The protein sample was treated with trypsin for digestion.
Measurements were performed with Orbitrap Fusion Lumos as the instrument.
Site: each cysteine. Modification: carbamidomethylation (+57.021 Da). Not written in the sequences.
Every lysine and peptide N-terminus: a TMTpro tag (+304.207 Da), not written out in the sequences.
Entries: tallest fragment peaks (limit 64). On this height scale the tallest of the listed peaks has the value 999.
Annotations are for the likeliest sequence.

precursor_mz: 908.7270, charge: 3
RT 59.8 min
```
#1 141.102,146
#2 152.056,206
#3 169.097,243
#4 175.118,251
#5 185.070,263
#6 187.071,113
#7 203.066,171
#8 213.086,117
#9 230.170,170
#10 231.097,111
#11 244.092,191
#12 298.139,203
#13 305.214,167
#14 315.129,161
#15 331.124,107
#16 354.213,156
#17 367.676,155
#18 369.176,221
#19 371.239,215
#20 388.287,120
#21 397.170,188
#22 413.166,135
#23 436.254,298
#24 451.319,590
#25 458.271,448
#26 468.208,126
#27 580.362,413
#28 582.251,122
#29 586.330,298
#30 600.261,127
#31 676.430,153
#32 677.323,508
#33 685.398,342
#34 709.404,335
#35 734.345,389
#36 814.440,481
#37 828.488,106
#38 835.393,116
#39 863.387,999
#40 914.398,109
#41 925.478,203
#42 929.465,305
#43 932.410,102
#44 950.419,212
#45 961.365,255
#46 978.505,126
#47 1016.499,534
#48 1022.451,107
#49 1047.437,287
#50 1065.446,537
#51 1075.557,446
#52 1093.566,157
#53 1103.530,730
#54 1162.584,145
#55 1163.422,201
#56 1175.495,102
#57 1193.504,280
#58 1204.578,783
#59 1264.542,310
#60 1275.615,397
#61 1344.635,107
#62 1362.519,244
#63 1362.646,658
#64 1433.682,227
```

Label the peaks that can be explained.
175.118  y1
187.071  int GE
203.066  int SD
244.092  int DQ
305.214  cleaved tag
315.129  int DQA
331.124  int SDQ
354.213  y3-NH3
371.239  y3
436.254  b1
458.271  y4
586.330  y5
677.323  b4-H3PO4
685.398  y6
734.345  b5-H3PO4
814.440  y7
863.387  b6-H3PO4
929.465  y8
950.419  b7-H3PO4
961.365  b6
1016.499  y9
1065.446  b8-H3PO4
1103.530  y10
1163.422  b8
1193.504  b9-H3PO4
1204.578  y11
1264.542  b10-H3PO4
1275.615  y12
1344.635  y13-H2O
1362.519  b10
1362.646  y13
1433.682  y14

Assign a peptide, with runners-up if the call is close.
MGS[Phospho]DGESDQASATSSDEVQSPVR 0.99

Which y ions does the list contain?
y1, y3, y4, y5, y6, y7, y8, y9, y10, y11, y12, y13 and y14.